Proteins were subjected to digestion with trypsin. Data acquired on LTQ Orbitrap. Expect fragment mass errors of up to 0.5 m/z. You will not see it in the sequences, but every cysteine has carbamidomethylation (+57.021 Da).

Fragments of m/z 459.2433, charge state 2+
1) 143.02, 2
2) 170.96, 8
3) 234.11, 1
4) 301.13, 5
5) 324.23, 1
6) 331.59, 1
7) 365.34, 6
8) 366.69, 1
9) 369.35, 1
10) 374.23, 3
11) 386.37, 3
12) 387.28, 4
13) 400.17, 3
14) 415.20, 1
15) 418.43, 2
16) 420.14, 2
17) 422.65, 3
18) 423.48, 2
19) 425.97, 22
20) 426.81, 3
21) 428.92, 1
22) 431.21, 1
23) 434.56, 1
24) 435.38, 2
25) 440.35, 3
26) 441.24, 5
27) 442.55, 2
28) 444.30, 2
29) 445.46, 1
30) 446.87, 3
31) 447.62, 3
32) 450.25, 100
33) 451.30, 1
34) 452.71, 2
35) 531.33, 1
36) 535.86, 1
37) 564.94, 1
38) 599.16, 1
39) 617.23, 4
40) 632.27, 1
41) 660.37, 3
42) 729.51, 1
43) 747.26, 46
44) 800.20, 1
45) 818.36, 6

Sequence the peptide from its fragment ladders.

The 2+ precursor ion, m/z 459.2433, has neutral mass 916.472 Da.

y series, reading in from the C-terminus, initial value water plus a proton (19.018):
y? 301.13: +282.11 = a gap, not read here
y? 400.17: +99.04 = V
y? 660.37: +260.20 = a gap, perhaps E + M, or F + L/I, or L/I + M(+15.99), or P + Y
y? 747.26: +86.89 = S
y? 818.36: +71.10 = A
MH+ - last y ion: 99.12 = V

Stepping through the b ions from the N-terminus, beginning from a proton (1.007):
b2 170.96: +169.95 = a gap, perhaps A + V, or G + L/I
b4 387.28: +216.32 = a gap, perhaps D + T, or E + S
b6 617.23: +229.95 = a gap, perhaps D + D, or E + T, or M + V
What remains between the final b ion and the whole peptide (MH+, less water)? 282.24 = a gap, not read here

Between the cleavages of b 387.28 and y 660.37, by the precursor mass: 129.16 = E
Between the cleavages of b 387.28 and y 400.17, by the precursor mass: 131.04 = M

From these steps alone: VASEMV[282.11 Da].

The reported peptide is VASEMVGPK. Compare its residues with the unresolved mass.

GPK accounts for the 282.11 gap (calc. 282.169).
Total: 916.469 Da calculated, 916.472 Da from the precursor.

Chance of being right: 99%
Interpreted peaks: 301.13: y3 +GPK; 400.17: y4 +V; 660.37: y6 +EM; 747.26: y7 +S; 374.23: y7(2+); 818.36: y8 +A; 170.96: b2 +VA; 387.28: b4 +SE; 617.23: b6 +MV; 143.02: a2; 450.25: precursor-H2O(2+)